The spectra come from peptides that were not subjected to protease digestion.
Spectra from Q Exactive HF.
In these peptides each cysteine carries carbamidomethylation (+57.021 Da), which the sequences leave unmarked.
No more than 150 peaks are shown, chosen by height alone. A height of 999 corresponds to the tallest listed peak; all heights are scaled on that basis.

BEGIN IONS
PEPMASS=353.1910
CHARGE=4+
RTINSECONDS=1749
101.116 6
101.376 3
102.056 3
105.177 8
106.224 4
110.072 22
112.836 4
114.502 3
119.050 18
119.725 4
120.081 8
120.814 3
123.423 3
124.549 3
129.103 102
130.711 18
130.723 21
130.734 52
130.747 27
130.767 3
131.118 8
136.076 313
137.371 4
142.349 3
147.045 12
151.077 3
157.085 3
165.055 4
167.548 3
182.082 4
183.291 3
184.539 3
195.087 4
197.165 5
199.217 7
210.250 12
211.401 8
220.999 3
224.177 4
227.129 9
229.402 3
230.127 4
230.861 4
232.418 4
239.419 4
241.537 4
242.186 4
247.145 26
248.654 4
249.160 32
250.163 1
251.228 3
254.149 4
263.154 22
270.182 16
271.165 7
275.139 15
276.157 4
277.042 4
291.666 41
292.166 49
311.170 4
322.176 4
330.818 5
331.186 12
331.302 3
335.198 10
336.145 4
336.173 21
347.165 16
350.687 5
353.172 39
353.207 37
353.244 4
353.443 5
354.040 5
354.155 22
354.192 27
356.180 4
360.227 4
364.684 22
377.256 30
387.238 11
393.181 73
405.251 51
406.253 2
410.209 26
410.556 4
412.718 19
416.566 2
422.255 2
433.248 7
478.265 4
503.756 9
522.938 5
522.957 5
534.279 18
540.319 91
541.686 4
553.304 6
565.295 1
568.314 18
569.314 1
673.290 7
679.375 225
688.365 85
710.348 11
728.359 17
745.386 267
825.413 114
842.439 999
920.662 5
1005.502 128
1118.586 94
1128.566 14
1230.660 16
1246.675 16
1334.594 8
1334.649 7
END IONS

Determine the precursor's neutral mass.
It is 1408.735 Da, since (m/z − 1.00728) × 4 gives that value.

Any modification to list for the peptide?
No reportable modification.

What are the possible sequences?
{"YKIYPGHGRRY": "confident, 99%"}

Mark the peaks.
182.082 -> y1, 276.157 -> y4 2+, 688.365 -> y5, 230.127 -> y5 3+, 745.386 -> y6, 842.439 -> y7, 1005.502 -> y8, 1118.586 -> y9, 1246.675 -> y10, 292.166 -> b2, 405.251 -> b3, 568.314 -> b4, 534.279 -> y4-NH3, 336.173 -> y5-NH3 2+, 728.359 -> y6-NH3, 364.684 -> y6-NH3 2+, 825.413 -> y7-NH3, 275.139 -> b2-NH3, 387.238 -> b3-H2O, 377.256 -> a3, 540.319 -> a4, 195.087 -> internal-GH, 242.186 -> internal-KI, 110.072 -> imm. H, 136.076 -> imm. Y, 406.253 -> b3 isotope, 569.314 -> b4 isotope

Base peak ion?
m/z 842.439 corresponds to y7, i.e. the last 7 residues (PGHGRRY), charge 1+.

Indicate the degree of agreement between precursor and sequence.
From the calculated m/z, 353.1914, an error of -1.1 ppm follows.